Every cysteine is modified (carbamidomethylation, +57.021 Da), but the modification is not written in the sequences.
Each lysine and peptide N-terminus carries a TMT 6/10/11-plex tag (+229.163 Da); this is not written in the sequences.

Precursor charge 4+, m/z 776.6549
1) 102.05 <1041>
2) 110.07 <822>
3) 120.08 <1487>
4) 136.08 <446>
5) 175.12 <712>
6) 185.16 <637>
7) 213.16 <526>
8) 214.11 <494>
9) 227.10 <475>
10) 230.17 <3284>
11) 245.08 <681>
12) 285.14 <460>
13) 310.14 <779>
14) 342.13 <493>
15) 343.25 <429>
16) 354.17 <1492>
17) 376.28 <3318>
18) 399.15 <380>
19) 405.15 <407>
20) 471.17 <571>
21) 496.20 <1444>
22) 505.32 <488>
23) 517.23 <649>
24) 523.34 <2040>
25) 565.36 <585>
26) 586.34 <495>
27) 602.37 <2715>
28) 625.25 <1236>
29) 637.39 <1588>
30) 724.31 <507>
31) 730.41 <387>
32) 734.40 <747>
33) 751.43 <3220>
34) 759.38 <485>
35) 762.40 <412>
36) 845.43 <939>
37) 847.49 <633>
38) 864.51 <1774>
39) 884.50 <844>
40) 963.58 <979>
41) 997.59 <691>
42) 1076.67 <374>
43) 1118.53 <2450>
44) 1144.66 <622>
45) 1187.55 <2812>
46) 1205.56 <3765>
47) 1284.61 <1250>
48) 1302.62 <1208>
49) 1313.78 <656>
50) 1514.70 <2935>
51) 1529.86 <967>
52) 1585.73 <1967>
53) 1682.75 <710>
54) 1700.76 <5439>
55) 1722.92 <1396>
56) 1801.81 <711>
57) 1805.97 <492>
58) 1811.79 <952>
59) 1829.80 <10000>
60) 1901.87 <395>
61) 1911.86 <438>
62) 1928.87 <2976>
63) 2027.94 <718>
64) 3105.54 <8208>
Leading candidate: IYSHDGTDSPPDADEVVIVLNNFK [99%]
Calculated mass: 3102.5915 Da
Precursor mass error: -0.3 ppm
Intensity explained: 73%
Protein match: UDP-glucose:glycoprotein glucosyltransferase 1 (UGGT1, Q9NYU2)
Position in protein: 1178-1201
Observed mass: 3102.590 Da
Identified fragments:
1) 102.05 <1041> Imm-E
2) 110.07 <822> Imm-H
3) 120.08 <1487> Imm-F
4) 136.08 <446> Imm-Y
5) 175.12 <712> ?
6) 185.16 <637> internal VI-CO
7) 213.16 <526> internal VI
8) 214.11 <494> ?
9) 227.10 <475> ?
10) 230.17 <3284> tag ion
11) 245.08 <681> internal DE
12) 285.14 <460> ?
13) 310.14 <779> internal PPD
14) 342.13 <493> ?
15) 343.25 <429> b1+
16) 354.17 <1492> ?
17) 376.28 <3318> y1+
18) 399.15 <380> internal PDAD
19) 405.15 <407> ?
20) 471.17 <571> ?
21) 496.20 <1444> internal PPDAD
22) 505.32 <488> ?
23) 517.23 <649> ?
24) 523.34 <2040> y2+
25) 565.36 <585> a3+
26) 586.34 <495> ?
27) 602.37 <2715> ?
28) 625.25 <1236> internal PPDADE
29) 637.39 <1588> y3+
30) 724.31 <507> ?
31) 730.41 <387> b4+
32) 734.40 <747> y4-NH3+
33) 751.43 <3220> y4+
34) 759.38 <485> ?
35) 762.40 <412> ?
36) 845.43 <939> b5+
37) 847.49 <633> y5-NH3+
38) 864.51 <1774> y5+
39) 884.50 <844> ?
40) 963.58 <979> y6+
41) 997.59 <691> ?
42) 1076.67 <374> y7+
43) 1118.53 <2450> b8+
44) 1144.66 <622> ?
45) 1187.55 <2812> b9-H2O+
46) 1205.56 <3765> b9+
47) 1284.61 <1250> b10-H2O+
48) 1302.62 <1208> b10+
49) 1313.78 <656> ?
50) 1514.70 <2935> b12+
51) 1529.86 <967> ?
52) 1585.73 <1967> b13+
53) 1682.75 <710> b14-H2O+
54) 1700.76 <5439> b14+
55) 1722.92 <1396> ?
56) 1801.81 <711> a15+
57) 1805.97 <492> ?
58) 1811.79 <952> b15-H2O+
59) 1829.80 <10000> b15+
60) 1901.87 <395> ?
61) 1911.86 <438> ?
62) 1928.87 <2976> b16+
63) 2027.94 <718> b17+
64) 3105.54 <8208> ?

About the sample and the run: Sample species: Homo sapiens. The digest was prepared with trypsin. Recorded on Q Exactive HF-X. Note that fragments of known charge are reported as if singly charged.